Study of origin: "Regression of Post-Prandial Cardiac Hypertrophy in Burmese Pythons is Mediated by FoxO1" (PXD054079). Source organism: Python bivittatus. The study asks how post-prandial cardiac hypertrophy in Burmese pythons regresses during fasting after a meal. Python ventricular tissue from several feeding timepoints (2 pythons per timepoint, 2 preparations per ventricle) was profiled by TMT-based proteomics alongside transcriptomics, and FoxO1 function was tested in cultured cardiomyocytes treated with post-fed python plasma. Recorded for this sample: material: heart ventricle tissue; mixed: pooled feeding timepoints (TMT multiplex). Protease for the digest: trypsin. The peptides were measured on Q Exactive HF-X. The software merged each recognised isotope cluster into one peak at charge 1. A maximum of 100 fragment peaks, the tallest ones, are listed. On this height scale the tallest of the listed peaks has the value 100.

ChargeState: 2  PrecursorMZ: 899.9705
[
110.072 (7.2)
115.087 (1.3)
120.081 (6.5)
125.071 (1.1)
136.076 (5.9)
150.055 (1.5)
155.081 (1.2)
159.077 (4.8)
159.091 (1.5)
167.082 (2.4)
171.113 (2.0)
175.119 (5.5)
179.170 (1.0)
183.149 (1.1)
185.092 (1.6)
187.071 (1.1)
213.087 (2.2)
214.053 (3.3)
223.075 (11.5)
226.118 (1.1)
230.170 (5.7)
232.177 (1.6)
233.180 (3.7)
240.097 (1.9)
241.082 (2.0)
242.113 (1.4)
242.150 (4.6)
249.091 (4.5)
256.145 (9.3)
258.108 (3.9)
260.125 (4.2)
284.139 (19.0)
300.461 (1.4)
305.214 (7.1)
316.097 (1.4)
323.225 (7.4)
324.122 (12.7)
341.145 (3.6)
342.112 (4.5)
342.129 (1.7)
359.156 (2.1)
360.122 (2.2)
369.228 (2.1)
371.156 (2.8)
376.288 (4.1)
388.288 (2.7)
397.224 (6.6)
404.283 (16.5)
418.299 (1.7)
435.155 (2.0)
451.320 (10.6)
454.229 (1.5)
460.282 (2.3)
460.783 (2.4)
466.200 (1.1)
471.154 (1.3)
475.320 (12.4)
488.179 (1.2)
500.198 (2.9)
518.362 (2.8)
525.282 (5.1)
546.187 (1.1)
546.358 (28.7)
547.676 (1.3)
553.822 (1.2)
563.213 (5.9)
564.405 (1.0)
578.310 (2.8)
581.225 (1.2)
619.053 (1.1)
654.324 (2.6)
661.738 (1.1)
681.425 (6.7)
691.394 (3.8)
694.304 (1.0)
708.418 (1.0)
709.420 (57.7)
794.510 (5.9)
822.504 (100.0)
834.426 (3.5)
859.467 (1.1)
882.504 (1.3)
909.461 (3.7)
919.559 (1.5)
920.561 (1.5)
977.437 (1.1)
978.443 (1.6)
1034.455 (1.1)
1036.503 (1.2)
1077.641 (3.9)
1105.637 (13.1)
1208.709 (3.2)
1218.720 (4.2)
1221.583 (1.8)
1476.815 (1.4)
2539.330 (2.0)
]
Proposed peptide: [TMTpro]-VAAYLPWIQETM[Oxidation]G - 0.99
PTMs: a TMTpro tag on the N-terminus and oxidation on M12
Molecular formula: C77[13C]7H128N16[15N]2O23S
Calculated mass: 1797.9296 Da
Error: -1.8 ppm
Bond coverage: 10 of 12
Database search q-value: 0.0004
Species: Python bivittatus
Assigned peaks: 223.075 -> y2, 324.122 -> y3, 581.225 -> y5, 694.304 -> y6, 977.437 -> y8, 404.283 -> b1, 475.320 -> b2, 546.358 -> b3, 709.420 -> b4, 822.504 -> b5, 919.559 -> b6, 1105.637 -> b7, 1218.720 -> b8, 159.077 -> y2-CH4SO, 260.125 -> y3-CH4SO, 435.155 -> y4-H2O, 563.213 -> y5-H2O, 376.288 -> a1, 518.362 -> a3, 681.425 -> a4, 794.510 -> a5, 1077.641 -> a7, 240.097 -> int QE-H2O, 242.150 -> int IQ, 249.091 -> int TM[Oxidation], 256.145 -> int PW-CO, 258.108 -> int QE, 284.139 -> int PW, 341.145 -> int QET-H2O, 359.156 -> int QET, 397.224 -> int LPW, 525.282 -> int PWIQ, 654.324 -> int PWIQE, 136.076 -> Imm-Y, 159.091 -> Imm-W, 305.214 -> cleaved tag, 920.561 -> b6 13C